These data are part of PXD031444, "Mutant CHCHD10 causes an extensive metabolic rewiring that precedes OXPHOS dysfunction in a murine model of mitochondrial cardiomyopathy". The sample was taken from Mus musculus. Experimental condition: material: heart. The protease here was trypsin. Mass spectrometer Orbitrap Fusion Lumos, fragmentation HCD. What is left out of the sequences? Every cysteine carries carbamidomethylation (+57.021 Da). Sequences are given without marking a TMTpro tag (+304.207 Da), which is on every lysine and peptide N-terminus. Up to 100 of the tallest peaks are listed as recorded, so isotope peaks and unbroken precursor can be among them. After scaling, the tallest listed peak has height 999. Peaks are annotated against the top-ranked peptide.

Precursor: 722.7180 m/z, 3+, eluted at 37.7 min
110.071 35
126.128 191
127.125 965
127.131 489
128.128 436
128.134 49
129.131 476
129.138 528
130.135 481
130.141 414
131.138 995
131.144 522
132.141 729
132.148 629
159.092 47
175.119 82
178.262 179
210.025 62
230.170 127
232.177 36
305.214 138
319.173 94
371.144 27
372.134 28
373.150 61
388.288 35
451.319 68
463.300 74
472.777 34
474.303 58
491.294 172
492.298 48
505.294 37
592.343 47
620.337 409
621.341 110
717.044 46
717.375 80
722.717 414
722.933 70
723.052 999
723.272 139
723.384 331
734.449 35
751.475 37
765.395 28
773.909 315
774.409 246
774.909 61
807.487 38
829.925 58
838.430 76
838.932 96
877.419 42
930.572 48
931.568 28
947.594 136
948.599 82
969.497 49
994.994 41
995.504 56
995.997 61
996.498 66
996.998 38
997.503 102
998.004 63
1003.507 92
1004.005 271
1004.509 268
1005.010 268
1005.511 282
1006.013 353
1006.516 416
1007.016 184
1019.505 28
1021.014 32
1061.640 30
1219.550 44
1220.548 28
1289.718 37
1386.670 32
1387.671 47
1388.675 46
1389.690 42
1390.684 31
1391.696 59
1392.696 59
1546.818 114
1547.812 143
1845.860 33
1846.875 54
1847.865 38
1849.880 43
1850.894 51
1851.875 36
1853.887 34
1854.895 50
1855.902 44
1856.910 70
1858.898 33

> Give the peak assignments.
175.119 is y1, 319.173 is y3, 751.475 is y4, 947.594 is y6, 474.303 is y6²⁺, 1061.640 is y7, 1289.718 is y9, 1546.818 is y11, 773.909 is y11²⁺, 838.430 is y12²⁺, 491.294 is b1, 620.337 is b2, 877.419 is b4, 1219.550 is b7, 734.449 is y4-NH3, 930.572 is y6-NH3, 765.395 is y11-NH3²⁺, 463.300 is a1, 592.343 is a2, 717.044 is prec-NH3³⁺, 722.717 is prec³⁺, 372.134 is int. PCN, 159.092 is imm(W), 305.214 is tag ion, 126.128 is reporter ion, 127.125 is reporter ion, 127.131 is reporter ion, 128.128 is reporter ion, 128.134 is reporter ion, 129.131 is reporter ion, 129.138 is reporter ion, 130.135 is reporter ion, 130.141 is reporter ion, 131.138 is reporter ion, 131.144 is reporter ion, 132.141 is reporter ion, 132.148 is reporter ion, 492.298 is b1 isotope, 621.341 is b2 isotope, 717.375 is prec-NH3³⁺ isotope, 723.052 is prec³⁺ isotope, 723.384 is prec³⁺ 2nd isotope, 774.409 is y11²⁺ isotope, 774.909 is y11²⁺ 2nd isotope, 838.932 is y12²⁺ isotope, 931.568 is y6-NH3 isotope, 948.599 is y6 isotope, 1220.548 is b7 isotope, 1547.812 is y11 isotope

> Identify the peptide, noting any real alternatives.
WEPCNNNPVKGSR
Confidence in the match: 99%

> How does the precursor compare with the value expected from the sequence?
The m/z should be 722.7172 in theory, so the error is +1.1 ppm.

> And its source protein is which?
Myomesin-1 (Myom1, Q62234), residues 763 to 775.

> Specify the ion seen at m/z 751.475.
The ion y4 accounts for m/z 751.475: the last 4 residues (KGSR), charge 1+.